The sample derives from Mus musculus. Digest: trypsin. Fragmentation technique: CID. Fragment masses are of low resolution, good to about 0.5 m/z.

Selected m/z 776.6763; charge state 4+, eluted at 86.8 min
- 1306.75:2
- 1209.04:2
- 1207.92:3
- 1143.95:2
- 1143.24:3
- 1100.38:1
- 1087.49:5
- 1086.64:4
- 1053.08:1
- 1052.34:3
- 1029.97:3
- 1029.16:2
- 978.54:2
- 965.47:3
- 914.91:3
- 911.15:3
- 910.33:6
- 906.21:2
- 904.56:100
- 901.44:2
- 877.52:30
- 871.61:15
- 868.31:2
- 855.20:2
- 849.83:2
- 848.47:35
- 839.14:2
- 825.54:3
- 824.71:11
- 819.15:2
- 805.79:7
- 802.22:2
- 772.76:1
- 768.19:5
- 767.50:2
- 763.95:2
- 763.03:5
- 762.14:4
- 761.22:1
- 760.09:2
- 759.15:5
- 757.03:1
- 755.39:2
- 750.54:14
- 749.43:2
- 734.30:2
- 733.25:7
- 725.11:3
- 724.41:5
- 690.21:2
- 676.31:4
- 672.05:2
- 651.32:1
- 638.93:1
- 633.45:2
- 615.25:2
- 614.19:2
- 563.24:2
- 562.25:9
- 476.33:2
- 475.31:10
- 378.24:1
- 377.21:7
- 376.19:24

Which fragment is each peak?
ion	m/z
a6	877.52
y1	376.19
y20-H2O^3 or b20^3	824.71
y2	475.31
y3	562.25
y1 isotope	377.21
b17^2	1086.64
b18^2	1143.24
y3 isotope	563.24
y2 isotope	476.33
y5	690.21
b4	614.19
a5	749.43

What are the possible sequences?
{"(+229.16)-LASLYQPDLASRPWTQDIEGASVK(+229.16)": "very high, 99%"}

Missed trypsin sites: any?
No, none.

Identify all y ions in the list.
y1, y2, y3 and y5.

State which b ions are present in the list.
b4, b17 and b18.